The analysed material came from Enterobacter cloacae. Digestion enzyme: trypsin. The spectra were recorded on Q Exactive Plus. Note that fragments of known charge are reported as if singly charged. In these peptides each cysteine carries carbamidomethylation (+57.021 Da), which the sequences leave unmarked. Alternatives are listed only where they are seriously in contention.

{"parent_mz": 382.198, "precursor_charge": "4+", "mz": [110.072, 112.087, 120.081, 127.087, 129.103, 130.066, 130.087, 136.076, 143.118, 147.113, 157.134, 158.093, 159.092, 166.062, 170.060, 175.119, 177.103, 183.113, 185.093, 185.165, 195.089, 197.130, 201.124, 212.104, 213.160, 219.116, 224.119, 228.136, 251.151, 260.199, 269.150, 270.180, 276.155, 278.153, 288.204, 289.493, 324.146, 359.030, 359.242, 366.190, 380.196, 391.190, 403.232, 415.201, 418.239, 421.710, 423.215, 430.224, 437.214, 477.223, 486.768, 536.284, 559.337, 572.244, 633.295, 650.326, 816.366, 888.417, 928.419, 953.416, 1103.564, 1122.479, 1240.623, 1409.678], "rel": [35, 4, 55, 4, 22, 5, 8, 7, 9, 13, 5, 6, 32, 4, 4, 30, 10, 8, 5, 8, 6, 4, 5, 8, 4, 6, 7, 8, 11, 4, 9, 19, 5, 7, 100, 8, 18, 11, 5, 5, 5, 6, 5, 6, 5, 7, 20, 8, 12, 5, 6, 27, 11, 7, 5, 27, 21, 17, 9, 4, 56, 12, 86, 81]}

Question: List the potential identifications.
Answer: VWHMLQGDRDLR
Conf.: firm

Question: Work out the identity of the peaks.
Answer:
| m/z | ion |
|---|---|
| 110.072 | immonium H |
| 112.087 | immonium R-17 |
| 158.093 | y1-17 |
| 159.092 | immonium W |
| 175.119 | y1 |
| 288.204 | y2 |
| 324.146 | internal WH |
| 366.190 | y6^2+ |
| 403.232 | y3 |
| 421.710 | y7-17^2+ |
| 423.215 | b3 |
| 430.224 | y7^2+ |
| 486.768 | y8^2+ |
| 559.337 | y4 |
| 1103.564 | y9 |
| 1240.623 | y10 |
| 1409.678 | y11-17 |

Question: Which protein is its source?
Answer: Ribonuclease R (rnr, A0A7H8U9V1), residues 386 to 397.

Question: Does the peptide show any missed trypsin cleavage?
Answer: The chain stayed uncut after R9, which makes 1.

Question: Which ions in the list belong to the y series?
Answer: y1, y2, y3, y4, y6, y7, y8, y9 and y10.